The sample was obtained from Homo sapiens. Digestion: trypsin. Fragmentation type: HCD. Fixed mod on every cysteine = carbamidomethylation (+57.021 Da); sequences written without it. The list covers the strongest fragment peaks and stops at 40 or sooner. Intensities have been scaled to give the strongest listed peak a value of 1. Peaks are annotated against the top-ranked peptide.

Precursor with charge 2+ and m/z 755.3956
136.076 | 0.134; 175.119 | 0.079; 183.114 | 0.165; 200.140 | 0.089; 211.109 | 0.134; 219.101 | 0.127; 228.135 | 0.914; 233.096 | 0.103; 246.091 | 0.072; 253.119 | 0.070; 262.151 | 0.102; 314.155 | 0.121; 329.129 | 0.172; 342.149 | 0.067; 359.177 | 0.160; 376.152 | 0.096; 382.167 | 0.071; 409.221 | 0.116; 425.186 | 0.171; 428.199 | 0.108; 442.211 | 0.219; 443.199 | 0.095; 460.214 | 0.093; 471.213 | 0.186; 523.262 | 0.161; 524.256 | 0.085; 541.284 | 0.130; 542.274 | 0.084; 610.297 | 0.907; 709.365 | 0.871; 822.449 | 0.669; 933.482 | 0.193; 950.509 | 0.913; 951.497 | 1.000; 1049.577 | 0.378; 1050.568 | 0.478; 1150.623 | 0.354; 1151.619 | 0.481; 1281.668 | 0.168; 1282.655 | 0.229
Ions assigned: y1 +R 175.119, y2 +S 262.151, y3 +F 409.221, y4 +N 523.262, y5 +S 610.297, y6 +V 709.365, y7 +L 822.449, y8 +Q[+0.9840] 951.497, y9 +V 1050.568, y10 +T 1151.619, y11 +M 1282.655, b2 +LN 228.135, b3 +M 359.177, y8-H2O 933.482, b2-NH3 211.109, b3-NH3 342.149, b4-H2O 442.211, b4-NH3 443.199, b5-H2O 541.284, a2 200.140, MT internal 233.096, NM internal 246.091
Match: LNMTVQ[+0.9840]LVSNFSR [weak, 55%] / LNMTVQLVSNFSR picked at isotope +1 [weak, 45%]
The 1 Da shift has two readings: isotope or deamidation.
Species: Homo sapiens
Precursor neutral mass: 1508.777 Da